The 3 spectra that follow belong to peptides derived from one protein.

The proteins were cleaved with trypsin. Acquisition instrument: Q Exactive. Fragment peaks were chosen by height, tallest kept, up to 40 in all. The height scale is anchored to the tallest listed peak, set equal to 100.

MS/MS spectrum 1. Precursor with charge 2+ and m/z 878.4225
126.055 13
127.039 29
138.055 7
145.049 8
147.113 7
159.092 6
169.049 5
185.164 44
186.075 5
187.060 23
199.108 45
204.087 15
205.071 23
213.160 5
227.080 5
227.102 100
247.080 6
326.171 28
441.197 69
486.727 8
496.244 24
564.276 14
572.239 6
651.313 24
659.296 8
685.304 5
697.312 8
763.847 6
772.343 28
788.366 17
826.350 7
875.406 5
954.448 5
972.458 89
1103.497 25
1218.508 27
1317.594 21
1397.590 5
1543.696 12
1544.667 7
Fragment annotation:
* 147.113 = y1 +K
* 564.276 = y5
* 651.313 = y6 +S
* 788.366 = y7 +H
* 875.406 = y8 +S
* 972.458 = y9 +P
* 486.727 = y9^2+
* 1103.497 = y10 +M
* 1218.508 = y11 +D
* 1317.594 = y12 +V
* 659.296 = y12^2+
* 1543.696 = y14 +PE
* 772.343 = y14^2+
* 213.160 = b2 +VI
* 954.448 = y9-H2O
* 763.847 = y14-NH3^2+
* 185.164 = a2
* 199.108 = internal PE-CO
* 227.102 = internal PE
* 326.171 = internal PEV
* 441.197 = internal PEVD
* 572.239 = internal PEVDM
* 159.092 = immonium W
Hits:
- VIPEVDMPSHSSSGWK - 99%

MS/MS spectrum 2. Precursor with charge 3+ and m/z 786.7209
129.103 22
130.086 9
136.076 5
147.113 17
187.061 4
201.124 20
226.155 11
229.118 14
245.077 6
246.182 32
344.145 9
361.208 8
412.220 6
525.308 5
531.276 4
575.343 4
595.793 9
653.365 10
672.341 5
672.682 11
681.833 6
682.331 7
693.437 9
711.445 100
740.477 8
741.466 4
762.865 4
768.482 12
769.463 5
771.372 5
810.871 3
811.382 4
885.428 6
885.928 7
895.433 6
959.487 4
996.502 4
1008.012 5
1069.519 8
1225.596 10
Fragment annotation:
* 147.113 = y1 +K
* 246.182 = y2 +V
* 361.208 = y3 +D
* 575.343 = y5 +TL
* 1225.596 = y11
* 681.833 = y12^2+ +H
* 895.433 = y16^2+
* 959.487 = y17^2+ +K
* 1008.012 = y18^2+ +P
* 672.341 = y18^3+
* 229.118 = b2 +VE
* 344.145 = b3 +D
* 996.502 = b9
* 595.793 = b11^2+ +HG
* 129.103 = y1-H2O
* 130.086 = y1-NH3
* 201.124 = a2
* 226.155 = internal PK
* 245.077 = internal ED
* 412.220 = internal DPKA
* 525.308 = internal PKADL
* 653.365 = internal PKADLQ
* 136.076 = immonium Y
* 672.682 = y18^3+ M+1
* 682.331 = y12^2+ M+1
Hits:
- VEDPKADLQHGVDESYTLDVK - 99%

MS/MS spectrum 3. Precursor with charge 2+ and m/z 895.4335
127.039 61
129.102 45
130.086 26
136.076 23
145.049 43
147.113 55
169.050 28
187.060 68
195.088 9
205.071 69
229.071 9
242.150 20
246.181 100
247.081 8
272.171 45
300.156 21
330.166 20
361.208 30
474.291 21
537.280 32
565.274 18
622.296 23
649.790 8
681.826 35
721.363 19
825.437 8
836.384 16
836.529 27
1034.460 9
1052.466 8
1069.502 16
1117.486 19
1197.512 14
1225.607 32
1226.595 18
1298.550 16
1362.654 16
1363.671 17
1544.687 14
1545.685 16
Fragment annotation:
* 147.113 = y1 +K
* 246.181 = y2 +V
* 361.208 = y3 +D
* 474.291 = y4 +L
* 825.437 = y7 +SYT
* 1069.502 = y9 +DE
* 1225.607 = y11 +GV
* 1362.654 = y12 +H
* 681.826 = y12^2+
* 300.156 = b3 +ADL
* 565.274 = b5 +QH
* 622.296 = b6 +G
* 721.363 = b7 +V
* 836.384 = b8 +D
* 1052.466 = b10 +ES
* 1544.687 = b14
* 129.102 = y1-H2O
* 130.086 = y1-NH3
* 1034.460 = b10-H2O
* 1197.512 = b11-H2O
* 1298.550 = b12-H2O
* 649.790 = b12-H2O^2+
* 537.280 = a5
* 195.088 = internal HG
* 242.150 = internal LQ
* 330.166 = internal TLD
* 136.076 = immonium Y
* 1545.685 = b14 M+1
Hits:
- ADLQHGVDESYTLDVK - 99%

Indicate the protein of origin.
Beta-hexosaminidase (AFUA_8G05020, Q4WCB5, Aspergillus fumigatus).

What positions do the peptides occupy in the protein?
VEDPKADLQHGVDESYTLDVK (113-133), ADLQHGVDESYTLDVK (118-133), VIPEVDMPSHSSSGWK (266-281).

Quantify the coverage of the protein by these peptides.
6% of the sequence (37 out of 600 residues).